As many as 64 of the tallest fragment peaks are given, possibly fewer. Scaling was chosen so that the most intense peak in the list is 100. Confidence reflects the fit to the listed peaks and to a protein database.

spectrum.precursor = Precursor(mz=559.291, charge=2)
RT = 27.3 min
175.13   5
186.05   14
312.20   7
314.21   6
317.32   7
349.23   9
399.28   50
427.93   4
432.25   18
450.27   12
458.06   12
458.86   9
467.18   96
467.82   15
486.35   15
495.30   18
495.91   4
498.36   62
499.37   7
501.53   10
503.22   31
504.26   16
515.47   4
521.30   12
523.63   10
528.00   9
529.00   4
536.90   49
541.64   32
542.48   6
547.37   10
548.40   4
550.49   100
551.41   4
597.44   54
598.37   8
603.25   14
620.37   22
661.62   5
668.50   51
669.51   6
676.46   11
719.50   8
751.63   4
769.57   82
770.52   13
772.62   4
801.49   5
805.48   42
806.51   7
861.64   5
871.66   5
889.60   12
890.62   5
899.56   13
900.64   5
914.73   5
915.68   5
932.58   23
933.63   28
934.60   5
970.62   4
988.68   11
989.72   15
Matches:
1. [Carbamidomethyl]-AGYTAVVSHR (strong)
Modified residues: carbamidomethylation on the N-terminus
Formula: C48H76N16O15
Calculated monoisotopic mass: 1116.5676 Da
Explained intensity: 65%
Backbone bonds with an ion: 9 of 9
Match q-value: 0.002
Protein match: Enolase (eno, A6QF85)
Protein positions: 363-372
Taxon: Staphylococcus aureus
Precursor neutral mass: 1116.567 Da
Residues whose order the peaks leave open: none
Peak labels: 175.13 [y1]; 186.05 [b2]; 312.20 [y2]; 349.23 [b3]; 399.28 [y3]; 432.25 [b4-H2O]; 450.27 [b4]; 467.18 [y8++]; 486.35 [y9-H2O++]; 495.30 [y9++]; 498.36 [y4]; 499.37 [y4 M+1]; 503.22 [b5-H2O]; 521.30 [b5]; 550.49 [p-H2O++]; 597.44 [y5]; 598.37 [y5 M+1]; 620.37 [b6]; 668.50 [y6]; 669.51 [y6 M+1]; 719.50 [b7]; 751.63 [y7-H2O]; 769.57 [y7]; 770.52 [y7 M+1]; 806.51 [b8]; 932.58 [y8]; 989.72 [y9]

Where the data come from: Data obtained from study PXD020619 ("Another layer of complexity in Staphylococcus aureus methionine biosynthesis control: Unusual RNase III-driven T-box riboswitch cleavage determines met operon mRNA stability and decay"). Sample origin: Staphylococcus aureus subsp. aureus str. Newman. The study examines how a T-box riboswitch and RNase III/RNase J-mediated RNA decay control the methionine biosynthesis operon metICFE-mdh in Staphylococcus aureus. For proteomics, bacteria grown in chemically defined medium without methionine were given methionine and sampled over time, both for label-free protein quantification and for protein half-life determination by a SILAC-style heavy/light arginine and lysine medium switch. Protein cleavage by trypsin. How were the ions fragmented? By CID. The fragment scans are low resolution (about ±0.5 m/z).